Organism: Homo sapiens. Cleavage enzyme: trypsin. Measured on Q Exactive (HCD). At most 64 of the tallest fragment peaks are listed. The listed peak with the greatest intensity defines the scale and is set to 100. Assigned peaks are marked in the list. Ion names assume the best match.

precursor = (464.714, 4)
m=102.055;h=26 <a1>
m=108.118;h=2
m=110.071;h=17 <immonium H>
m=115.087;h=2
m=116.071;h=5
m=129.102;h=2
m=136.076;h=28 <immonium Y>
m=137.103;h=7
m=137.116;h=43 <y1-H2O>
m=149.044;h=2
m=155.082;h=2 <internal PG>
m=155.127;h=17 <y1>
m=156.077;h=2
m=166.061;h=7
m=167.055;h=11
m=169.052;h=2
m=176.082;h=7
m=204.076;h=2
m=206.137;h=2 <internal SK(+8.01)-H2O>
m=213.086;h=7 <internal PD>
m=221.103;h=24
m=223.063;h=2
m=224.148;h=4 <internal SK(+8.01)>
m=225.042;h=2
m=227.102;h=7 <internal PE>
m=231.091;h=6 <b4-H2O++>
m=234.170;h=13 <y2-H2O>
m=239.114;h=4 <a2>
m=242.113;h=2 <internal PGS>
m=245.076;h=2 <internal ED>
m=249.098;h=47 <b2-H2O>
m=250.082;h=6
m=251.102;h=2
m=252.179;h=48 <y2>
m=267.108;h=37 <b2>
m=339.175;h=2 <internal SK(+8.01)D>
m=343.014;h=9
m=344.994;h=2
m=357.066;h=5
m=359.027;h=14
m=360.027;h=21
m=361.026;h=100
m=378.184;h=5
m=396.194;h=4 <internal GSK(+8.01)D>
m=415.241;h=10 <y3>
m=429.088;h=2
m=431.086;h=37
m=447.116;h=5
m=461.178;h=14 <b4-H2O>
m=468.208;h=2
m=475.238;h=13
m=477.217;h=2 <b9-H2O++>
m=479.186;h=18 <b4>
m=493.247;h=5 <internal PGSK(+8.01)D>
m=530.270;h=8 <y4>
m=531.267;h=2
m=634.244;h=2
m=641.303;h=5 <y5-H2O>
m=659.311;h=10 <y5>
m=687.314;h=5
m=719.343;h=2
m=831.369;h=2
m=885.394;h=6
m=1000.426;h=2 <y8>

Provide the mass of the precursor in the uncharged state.
The calculation (m/z − 1.00728) × 4 returns 1854.827 Da.

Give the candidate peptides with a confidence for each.
EHPDPGSK(+8.01)DPEEDYPK(+8.01) (prob. 0.99)

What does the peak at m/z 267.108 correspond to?
The ion at m/z 267.108 is b2, corresponding to the first 2 residues (EH), charge 1+.

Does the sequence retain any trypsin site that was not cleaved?
Missed sites: 0.

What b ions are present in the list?
b2 and b4.

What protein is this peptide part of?
Set1/Ash2 histone methyltransferase complex subunit ASH2 (ASH2L, Q9UBL3), residues 238 to 253.